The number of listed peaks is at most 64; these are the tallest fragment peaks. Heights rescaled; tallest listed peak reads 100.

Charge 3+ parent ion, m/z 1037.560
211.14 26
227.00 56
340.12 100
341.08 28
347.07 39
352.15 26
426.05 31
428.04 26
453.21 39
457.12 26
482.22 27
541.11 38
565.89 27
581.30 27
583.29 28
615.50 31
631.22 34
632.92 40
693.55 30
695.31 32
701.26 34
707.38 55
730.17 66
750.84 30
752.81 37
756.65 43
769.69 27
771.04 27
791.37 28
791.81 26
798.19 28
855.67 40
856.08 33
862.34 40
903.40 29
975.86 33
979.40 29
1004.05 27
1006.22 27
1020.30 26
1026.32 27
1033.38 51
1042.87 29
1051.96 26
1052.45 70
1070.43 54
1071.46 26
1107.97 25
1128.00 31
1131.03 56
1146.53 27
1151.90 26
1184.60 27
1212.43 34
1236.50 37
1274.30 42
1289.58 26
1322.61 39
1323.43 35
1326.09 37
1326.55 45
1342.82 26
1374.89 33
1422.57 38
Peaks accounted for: 352.15 [y6^2], 1070.43 [y10], 1184.60 [y11], 1422.57 [y13], 1051.96 [y20^2], 1107.97 [y21^2], 1151.90 [y22^2], 211.14 [b2], 340.12 [b3], 453.21 [b4], 791.37 [b7-18], 1071.46 [y10 13C]
Likeliest peptide: IPELLGWSLPDAIALVTHNPAQAVNLSDR, probable, 90%
PTMs: none | Bonds covered: 10 of 28 | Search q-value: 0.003 | Source protein: Phosphonate metabolism protein PhnM (Tery_5003, Q10V07) | Observed mass: 3109.658 Da | Order not shown by the fragments: I1-P2, L5-W7, P10-V16, T17-H18, P20-A23, V24-R29

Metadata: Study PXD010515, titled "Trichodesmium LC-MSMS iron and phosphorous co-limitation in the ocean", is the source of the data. The material is from Trichodesmium erythraeum IMS101. Conditions of this sample: strain: IMS101. For digestion, trypsin was used. The peptides were measured on Orbitrap Fusion. Fragment tolerance: 0.5 m/z.